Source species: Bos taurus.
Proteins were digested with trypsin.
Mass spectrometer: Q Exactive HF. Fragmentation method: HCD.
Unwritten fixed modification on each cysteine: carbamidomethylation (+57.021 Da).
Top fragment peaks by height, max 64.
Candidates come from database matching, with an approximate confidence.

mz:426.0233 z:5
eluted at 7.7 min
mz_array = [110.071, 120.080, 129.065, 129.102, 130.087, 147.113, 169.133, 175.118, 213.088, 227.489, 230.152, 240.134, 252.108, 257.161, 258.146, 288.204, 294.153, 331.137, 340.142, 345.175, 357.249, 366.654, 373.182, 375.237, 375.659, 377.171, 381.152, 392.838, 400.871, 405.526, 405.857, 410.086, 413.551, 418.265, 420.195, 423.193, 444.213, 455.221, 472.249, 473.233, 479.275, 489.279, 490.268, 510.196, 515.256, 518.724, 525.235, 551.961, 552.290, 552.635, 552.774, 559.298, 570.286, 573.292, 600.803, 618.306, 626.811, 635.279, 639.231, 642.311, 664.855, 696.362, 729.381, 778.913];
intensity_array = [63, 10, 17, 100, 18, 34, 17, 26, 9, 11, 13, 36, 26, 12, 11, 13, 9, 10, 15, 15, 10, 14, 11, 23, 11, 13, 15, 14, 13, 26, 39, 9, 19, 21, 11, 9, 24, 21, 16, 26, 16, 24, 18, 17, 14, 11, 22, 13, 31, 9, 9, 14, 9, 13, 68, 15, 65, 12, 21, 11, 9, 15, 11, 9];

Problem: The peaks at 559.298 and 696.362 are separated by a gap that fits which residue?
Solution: For a gap of 137.064, the match is histidine (H), with residue mass 137.059.

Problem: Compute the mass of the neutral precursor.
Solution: Neutral mass: 2125.080 Da; formula: (m/z − 1.00728) × 5.

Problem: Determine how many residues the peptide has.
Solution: A total of 19 residues.

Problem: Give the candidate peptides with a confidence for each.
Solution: GATKDPVEKPGNVHHHFQK
Confidence in the match: secure

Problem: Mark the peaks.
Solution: 147.113: y1, 559.298: y4, 696.362: y5, 600.803: y10^2, 400.871: y10^3, 664.855: y11^2, 729.381: y12^2, 778.913: y13^2, 551.961: y14^3, 129.065: b2, 473.233: b5, 570.286: b6, 129.102: y1-18, 130.087: y1-17, 257.161: y2-18, 258.146: y2-17, 515.256: y8-17^2, 455.221: b5-18, 345.175: int TKD, 642.311: int PGNVHH, 110.071: H immonium, 120.080: F immonium

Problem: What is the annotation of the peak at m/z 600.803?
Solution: m/z 600.803 corresponds to y10^2, i.e. the last 10 residues (PGNVHHHFQK), charge 2+.

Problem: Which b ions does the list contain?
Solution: b2, b5 and b6.

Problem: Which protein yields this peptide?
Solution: LOC511106 protein (LOC511106, A8E4Q3), residues 69 to 87 (other genes whose proteins hold it: 1).